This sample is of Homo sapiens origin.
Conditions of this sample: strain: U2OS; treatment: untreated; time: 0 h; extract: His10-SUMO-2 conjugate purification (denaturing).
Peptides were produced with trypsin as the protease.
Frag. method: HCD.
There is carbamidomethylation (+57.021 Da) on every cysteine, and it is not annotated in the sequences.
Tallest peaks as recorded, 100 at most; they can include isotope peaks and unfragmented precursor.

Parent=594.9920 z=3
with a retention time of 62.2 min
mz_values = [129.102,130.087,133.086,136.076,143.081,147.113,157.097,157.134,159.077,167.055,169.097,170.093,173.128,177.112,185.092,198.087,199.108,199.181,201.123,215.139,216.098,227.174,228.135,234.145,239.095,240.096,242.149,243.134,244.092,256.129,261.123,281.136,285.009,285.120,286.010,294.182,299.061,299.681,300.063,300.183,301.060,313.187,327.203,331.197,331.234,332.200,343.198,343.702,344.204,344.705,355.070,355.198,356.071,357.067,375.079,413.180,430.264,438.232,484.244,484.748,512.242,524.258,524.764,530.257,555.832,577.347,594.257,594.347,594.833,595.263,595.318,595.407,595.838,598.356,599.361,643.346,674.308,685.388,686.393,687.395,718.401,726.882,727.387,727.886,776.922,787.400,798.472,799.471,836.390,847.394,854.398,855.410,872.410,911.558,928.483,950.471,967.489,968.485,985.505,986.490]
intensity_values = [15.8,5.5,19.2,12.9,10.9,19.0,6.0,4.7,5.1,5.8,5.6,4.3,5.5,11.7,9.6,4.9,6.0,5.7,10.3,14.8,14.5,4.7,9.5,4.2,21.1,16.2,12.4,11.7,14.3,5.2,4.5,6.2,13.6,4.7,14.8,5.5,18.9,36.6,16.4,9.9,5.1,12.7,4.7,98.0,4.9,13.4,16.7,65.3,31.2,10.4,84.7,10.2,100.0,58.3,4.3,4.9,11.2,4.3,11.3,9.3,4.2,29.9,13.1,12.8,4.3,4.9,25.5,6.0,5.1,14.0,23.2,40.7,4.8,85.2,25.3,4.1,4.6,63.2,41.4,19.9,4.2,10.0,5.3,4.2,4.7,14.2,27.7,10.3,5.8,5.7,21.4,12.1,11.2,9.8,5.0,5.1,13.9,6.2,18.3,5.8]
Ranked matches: {"GGTSQVGSPTLLSPAVPSK": 0.99}
Modified residues: none; Monoisotopic mass: 1781.9523 Da; Precursor error: +1.0 ppm; Share of listed intensity explained: 41%; Bond coverage: 11 of 18; From protein: Structure-specific endonuclease subunit SLX4 (SLX4, Q8IY92); Order not shown by the fragments: G1-T3, S4-V6, G7-S8, P9-T10, P14-A15
Fragment annotation:
- y3, 331.197
- y6, 598.356
- y7, 685.388
- y7 M+1, 686.393
- y6++, 299.681
- y8, 798.472
- y6 M+1, 599.361
- b10-H2O, 854.398
- y7 M+2, 687.395
- y1, 147.113
- y7++, 343.198
- y1-H2O, 129.102
- b3, 216.098
- b11-H2O, 967.489
- y3 M+1, 332.200
- b6, 530.257
- y3-H2O, 313.187
- y5-H2O++, 242.149
- b10, 872.410
- y4, 430.264
- y8 M+1, 799.471
- internal SPAV, 355.198
- y6++ M+1, 300.183
- y9, 911.558
- b11-H2O M+1, 968.485
- y3-H2O++, 157.097
- y1-NH3, 130.087
- internal SPA, 256.129
- b5-H2O, 413.180
- b3-H2O, 198.087
- b4-H2O, 285.120
- b8, 674.308
- b6-H2O, 512.242
- y2, 234.145